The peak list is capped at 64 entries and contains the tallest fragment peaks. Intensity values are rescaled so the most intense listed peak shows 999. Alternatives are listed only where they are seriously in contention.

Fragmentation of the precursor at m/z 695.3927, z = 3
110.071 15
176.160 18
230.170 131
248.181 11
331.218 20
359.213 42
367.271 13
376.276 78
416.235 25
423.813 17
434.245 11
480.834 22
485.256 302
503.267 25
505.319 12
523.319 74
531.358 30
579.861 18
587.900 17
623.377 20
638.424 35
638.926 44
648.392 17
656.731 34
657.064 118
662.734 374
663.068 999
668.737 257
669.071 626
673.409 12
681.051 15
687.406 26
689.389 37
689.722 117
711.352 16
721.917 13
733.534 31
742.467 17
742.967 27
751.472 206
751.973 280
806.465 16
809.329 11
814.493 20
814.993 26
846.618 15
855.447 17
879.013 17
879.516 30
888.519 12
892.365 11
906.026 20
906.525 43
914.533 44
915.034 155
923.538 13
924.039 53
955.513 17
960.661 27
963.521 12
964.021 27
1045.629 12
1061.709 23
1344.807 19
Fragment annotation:
376.276 y1 +K[TMT6plex]
733.534 y2 +K[TMT6plex]
367.271 y2^2
846.618 y3 +L
423.813 y3^2
960.661 y4 +N
480.834 y4^2
1061.709 y5 +T
531.358 y5^2
587.900 y6^2 +L
638.424 y7^2 +T
751.472 y9^2 +PE
359.213 b1 +[TMT6plex]-E
416.235 b2 +G
809.329 b5 +S[Phospho]PE
742.467 y9-18^2
814.493 y11-98^2
485.256 b3-98
711.352 b5-98
892.365 b6-18
331.218 a1
662.734 precursor-98^3
689.389 precursor-18^3
689.722 precursor-17^3
230.170 cleaved tag
638.926 y7^2 iso1
742.967 y9-18^2 iso1
751.973 y9^2 iso1
814.993 y11-98^2 iso1
Hits:
1) [TMT6plex]-EGS[Phospho]PETLTNLK[TMT6plex]K[TMT6plex] (prob. 99%)
Modifications: a TMT 6/10/11-plex tag on the N-terminus, phosphorylation on S3, a TMT 6/10/11-plex tag on K11 and a TMT 6/10/11-plex tag on K12
Formula: C80[13C]12H158N18[15N]3O30P
Mass error: +1.3 ppm
Share of listed intensity explained: 42%
Cleavages seen: 10 of 11
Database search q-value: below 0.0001
Taxon: Mus musculus
Observed mass: 2083.156 Da

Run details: Origin (species): Mus musculus. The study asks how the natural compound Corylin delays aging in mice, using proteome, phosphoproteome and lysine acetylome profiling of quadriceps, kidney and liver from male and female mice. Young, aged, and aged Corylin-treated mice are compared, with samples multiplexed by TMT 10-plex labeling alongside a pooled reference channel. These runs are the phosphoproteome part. For digestion, trypsin was used. Note that the instrument was Orbitrap Fusion Lumos.